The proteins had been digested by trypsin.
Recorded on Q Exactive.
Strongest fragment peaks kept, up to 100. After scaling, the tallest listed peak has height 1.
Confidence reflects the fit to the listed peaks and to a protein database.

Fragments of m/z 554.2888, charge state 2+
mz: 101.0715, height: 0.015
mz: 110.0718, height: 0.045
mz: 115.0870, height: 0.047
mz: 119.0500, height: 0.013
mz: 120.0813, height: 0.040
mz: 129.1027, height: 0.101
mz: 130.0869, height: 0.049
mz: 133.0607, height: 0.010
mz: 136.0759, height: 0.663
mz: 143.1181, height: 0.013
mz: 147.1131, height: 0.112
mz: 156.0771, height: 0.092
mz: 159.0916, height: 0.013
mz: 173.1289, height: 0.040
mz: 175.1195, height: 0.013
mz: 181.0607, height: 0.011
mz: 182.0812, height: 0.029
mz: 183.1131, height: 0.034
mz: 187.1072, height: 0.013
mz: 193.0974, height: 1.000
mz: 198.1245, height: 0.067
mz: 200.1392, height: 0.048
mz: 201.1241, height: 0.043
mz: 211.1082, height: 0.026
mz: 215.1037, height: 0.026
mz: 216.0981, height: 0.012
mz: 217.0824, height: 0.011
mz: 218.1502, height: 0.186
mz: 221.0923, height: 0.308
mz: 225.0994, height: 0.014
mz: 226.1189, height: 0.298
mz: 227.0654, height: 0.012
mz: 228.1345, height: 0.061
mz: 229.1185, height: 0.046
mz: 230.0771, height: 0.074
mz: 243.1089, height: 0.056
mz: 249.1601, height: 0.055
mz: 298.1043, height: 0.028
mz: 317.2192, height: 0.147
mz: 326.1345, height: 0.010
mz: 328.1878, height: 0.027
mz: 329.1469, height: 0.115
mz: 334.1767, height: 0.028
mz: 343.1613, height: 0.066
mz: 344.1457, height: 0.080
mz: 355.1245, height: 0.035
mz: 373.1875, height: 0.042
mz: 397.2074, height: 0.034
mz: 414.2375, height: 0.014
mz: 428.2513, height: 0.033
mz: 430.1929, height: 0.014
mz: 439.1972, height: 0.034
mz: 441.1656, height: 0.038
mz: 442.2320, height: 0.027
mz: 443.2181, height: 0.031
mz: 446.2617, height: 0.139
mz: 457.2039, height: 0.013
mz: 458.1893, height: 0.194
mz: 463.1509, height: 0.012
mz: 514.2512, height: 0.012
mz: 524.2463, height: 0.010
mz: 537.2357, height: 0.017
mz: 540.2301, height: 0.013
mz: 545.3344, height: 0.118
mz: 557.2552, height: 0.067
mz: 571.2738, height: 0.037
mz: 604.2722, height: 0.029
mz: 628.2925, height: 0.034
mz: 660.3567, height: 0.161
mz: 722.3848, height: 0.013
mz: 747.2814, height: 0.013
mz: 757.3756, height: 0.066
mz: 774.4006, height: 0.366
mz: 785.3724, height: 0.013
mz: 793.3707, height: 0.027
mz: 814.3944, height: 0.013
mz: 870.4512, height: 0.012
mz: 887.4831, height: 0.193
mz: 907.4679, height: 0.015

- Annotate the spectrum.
  147.1131 [y1 +K], 218.1502 [y2 +A], 317.2192 [y3 +V], 446.2617 [y4 +E], 545.3344 [y5 +V], 660.3567 [y6 +D], 774.4006 [y7 +N], 887.4831 [y8 +L], 221.0923 [b2 +GY], 334.1767 [b3 +L], 129.1027 [y1-H2O], 130.0869 [y1-NH3], 200.1392 [y2-H2O], 201.1241 [y2-NH3], 428.2513 [y4-H2O], 757.3756 [y7-NH3], 870.4512 [y8-NH3], 193.0974 [a2], 187.1072 [internal DV-CO], 211.1082 [internal VE-H2O], 215.1037 [internal DV], 228.1345 [internal LN], 229.1185 [internal VE], 230.0771 [internal ND], 326.1345 [internal DVE-H2O], 328.1878 [internal VEV], 329.1469 [internal NDV], 343.1613 [internal LND], 344.1457 [internal DVE], 442.2320 [internal LNDV], 458.1893 [internal NDVE], 136.0759 [imm. Y]

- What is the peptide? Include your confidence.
  #1 GYLNDVEVAK (confidence 99%)

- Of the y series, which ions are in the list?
  y1, y2, y3, y4, y5, y6, y7 and y8.

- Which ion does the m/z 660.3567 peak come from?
  The m/z 660.3567 peak is y6, meaning the last 6 residues (DVEVAK), charge 1+.